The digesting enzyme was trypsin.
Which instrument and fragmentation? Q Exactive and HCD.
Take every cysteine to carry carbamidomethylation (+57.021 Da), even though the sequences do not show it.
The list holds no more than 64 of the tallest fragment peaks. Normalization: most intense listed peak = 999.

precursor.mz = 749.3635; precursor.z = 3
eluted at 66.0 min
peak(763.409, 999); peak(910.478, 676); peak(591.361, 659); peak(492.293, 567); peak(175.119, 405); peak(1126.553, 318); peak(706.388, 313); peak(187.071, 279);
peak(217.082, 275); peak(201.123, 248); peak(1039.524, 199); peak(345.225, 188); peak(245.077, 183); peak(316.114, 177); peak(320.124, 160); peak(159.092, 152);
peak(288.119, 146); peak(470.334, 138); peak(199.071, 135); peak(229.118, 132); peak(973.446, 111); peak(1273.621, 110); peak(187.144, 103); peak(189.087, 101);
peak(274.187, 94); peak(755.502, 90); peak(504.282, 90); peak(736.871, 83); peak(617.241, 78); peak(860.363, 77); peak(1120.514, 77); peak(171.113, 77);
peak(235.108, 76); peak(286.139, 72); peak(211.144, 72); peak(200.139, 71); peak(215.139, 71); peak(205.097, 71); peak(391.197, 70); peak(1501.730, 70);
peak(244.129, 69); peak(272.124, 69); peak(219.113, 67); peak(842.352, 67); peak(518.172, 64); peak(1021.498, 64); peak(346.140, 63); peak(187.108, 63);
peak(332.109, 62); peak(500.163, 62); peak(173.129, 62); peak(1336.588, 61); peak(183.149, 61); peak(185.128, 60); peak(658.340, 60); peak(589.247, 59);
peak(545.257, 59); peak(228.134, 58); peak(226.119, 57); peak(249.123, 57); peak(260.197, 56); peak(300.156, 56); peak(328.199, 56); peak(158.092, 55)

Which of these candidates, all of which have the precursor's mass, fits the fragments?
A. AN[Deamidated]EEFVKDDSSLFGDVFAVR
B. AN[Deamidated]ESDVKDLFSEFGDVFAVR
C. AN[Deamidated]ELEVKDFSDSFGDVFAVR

B fits best. The b and y ion matches total 11 for A, 20 for B and 11 for C.

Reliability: 0.90
Peaks accounted for: y1-NH3 = 158.092, int AV = 171.113, y1 = 175.119, b2 = 187.071, int ES-CO = 189.087, int ES-H2O = 199.071, int DL-CO = 201.123, int FG = 205.097, int ES = 217.082, int FA = 219.113, int DL = 229.118, int FS = 235.108, int KD = 244.129, int N[Deamidated]E = 245.077, int GDV = 272.124, y2 = 274.187, a3 = 288.119, b3 = 316.114, int FGD = 320.124, y3-NH3 = 328.199, int N[Deamidated]ES = 332.109, y3 = 345.225, y4 = 492.293, b5-H2O = 500.163, int KDLF = 504.282, b5 = 518.172, a6 = 589.247, y5 = 591.361, b6 = 617.241, y6 = 706.388, y7 = 763.409, b8-H2O = 842.352, b8 = 860.363, y8 = 910.478, b9 = 973.446, y9 = 1039.524, b10 = 1120.514, y10 = 1126.553, y11 = 1273.621, b12 = 1336.588, y13 = 1501.730